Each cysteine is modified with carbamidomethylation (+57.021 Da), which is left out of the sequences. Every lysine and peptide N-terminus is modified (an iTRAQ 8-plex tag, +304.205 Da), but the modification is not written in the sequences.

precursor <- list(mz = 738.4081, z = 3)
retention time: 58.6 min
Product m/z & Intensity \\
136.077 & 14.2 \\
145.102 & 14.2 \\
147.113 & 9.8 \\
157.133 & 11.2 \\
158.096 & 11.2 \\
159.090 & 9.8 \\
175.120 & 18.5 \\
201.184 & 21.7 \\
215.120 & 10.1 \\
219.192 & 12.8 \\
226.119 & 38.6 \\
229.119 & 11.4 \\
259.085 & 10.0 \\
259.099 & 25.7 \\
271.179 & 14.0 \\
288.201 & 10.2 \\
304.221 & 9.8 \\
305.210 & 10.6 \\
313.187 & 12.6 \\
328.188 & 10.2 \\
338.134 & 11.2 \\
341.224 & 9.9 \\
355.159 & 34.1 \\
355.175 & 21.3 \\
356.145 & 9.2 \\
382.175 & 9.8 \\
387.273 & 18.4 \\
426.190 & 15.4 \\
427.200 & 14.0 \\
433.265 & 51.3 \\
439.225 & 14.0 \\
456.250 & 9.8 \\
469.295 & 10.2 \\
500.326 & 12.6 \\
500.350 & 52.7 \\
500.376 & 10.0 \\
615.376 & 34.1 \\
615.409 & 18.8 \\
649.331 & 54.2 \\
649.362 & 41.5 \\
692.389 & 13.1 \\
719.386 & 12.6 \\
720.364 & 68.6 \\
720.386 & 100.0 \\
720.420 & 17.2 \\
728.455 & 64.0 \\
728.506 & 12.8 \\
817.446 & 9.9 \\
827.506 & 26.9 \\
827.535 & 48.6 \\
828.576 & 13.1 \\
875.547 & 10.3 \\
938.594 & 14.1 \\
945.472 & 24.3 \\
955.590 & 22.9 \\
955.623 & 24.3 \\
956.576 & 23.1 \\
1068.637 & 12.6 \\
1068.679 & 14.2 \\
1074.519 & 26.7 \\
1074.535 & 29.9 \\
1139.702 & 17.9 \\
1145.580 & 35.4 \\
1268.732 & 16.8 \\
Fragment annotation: y(1) +R = 175.120 | y(2) +L = 288.201 | y(3) +V = 387.273 | y(4) +I = 500.350 | y(5) +D = 615.376 | y(6) +L = 728.455 | y(7) +V = 827.535 | y(8) +Q = 955.590 | y(9) +L = 1068.679 | y(10) +A = 1139.702 | y(11) +E = 1268.732 | b(1) +Q = 433.265 | b(4) +TDA = 720.386 | b(5) +P = 817.446 | b(7) +QE = 1074.535 | b(8) +A = 1145.580 | y(2)-NH3 = 271.179 | y(8)-H2O(2+) = 469.295 | a(4) = 692.389 | int. PQ = 226.119 | int. LD = 229.119 | int. ALQ = 313.187 | int. VLD = 328.188 | int. PQE = 355.159 | whole tag = 305.210
Call: QTDAPQEALQVLDIVLR, probability 99%
Mods: only the fixed ones | Calculated mass: 2212.2370 Da | Error: -15.6 ppm | Intensity explained: 50% | Bond coverage: 14 of 16 | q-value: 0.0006 | Observed mass: 2212.202 Da

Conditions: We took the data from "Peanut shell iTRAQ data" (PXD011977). The sample was obtained from Arachis hypogaea. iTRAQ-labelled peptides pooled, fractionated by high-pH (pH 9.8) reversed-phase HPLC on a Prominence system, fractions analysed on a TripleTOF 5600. The protease here was trypsin. Analysis was carried out on TripleTOF 5600.